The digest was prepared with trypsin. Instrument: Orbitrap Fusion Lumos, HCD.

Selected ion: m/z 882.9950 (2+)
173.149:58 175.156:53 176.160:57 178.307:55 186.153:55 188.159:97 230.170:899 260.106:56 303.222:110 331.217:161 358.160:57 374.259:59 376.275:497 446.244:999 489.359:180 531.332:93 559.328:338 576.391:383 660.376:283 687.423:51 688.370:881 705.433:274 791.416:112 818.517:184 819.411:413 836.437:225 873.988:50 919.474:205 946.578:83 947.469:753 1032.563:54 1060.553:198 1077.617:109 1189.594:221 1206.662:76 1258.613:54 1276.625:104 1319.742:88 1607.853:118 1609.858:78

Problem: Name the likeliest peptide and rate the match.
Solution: [TMT6plex]-TDLEMQIESLK[TMT6plex] (prob. 99%)

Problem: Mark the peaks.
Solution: tag ion (230.17), int MQ (260.11), a1 (303.22), b1 (331.22), int DLE (358.16), y1 (376.28), b2 (446.24), y2 (489.36), a3 (531.33), b3 (559.33), y3 (576.39), y9 2+ (660.38), y4-H2O (687.42), b4 (688.37), y4 (705.43), a5 (791.42), y5 (818.52), b5 (819.41), prec-H2O 2+ (873.99), a6 (919.47), y6 (946.58), b6 (947.47), a7 (1032.56), b7 (1060.55), y7 (1077.62), b8 (1189.59), y8 (1206.66), b9-H2O (1258.61), b9 (1276.63), y9 (1319.74)